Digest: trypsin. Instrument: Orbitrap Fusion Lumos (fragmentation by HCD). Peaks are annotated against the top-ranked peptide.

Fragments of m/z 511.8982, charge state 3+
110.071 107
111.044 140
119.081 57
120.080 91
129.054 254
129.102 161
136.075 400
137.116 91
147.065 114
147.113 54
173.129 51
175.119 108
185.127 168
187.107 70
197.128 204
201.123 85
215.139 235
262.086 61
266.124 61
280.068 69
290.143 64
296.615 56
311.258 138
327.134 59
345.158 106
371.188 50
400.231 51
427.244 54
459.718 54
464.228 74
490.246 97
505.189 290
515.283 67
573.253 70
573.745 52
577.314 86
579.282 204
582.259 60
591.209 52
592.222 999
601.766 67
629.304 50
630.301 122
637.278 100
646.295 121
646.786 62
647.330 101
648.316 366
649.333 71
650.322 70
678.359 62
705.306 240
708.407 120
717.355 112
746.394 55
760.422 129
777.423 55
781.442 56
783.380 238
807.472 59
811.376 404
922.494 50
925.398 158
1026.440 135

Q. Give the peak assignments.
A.
* 185.127 = y1 +R(+10)
* 345.158 = y2 +C(cam)
* 505.189 = y3 +C(cam)
* 592.222 = y4 +S
* 296.615 = y4^2+
* 705.306 = y5 +L
* 925.398 = y7 +GY
* 1026.440 = y8 +T
* 582.259 = y9^2+ +H
* 371.188 = b4
* 573.253 = y9-H2O^2+
* 573.745 = y9-NH3^2+
* 601.766 = y10-H2O^2+
* 637.278 = y11-H2O^2+
* 490.246 = b5-H2O
* 648.316 = b7-H2O
* 811.376 = b8-H2O
* 215.139 = a2
* 173.129 = int LS-CO
* 201.123 = int LS
* 266.124 = int AGH
* 110.071 = Imm-H
* 136.075 = Imm-Y

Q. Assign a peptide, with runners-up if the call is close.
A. ELAGHTGYLSC(cam)C(cam)R(+10)
Reliability: 99%

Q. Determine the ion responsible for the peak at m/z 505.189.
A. Assignment for m/z 505.189: y3, i.e. the last 3 residues (CCR), charge 1+.

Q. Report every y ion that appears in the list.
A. y1, y2, y3, y4, y5, y7, y8 and y9.

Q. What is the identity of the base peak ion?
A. The ion observed at m/z 592.222 is y4. It represents the last 4 residues (SCCR), charge 1+.

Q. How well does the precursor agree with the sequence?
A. The theoretical value, m/z 511.8986, yields a relative error of -0.8 ppm.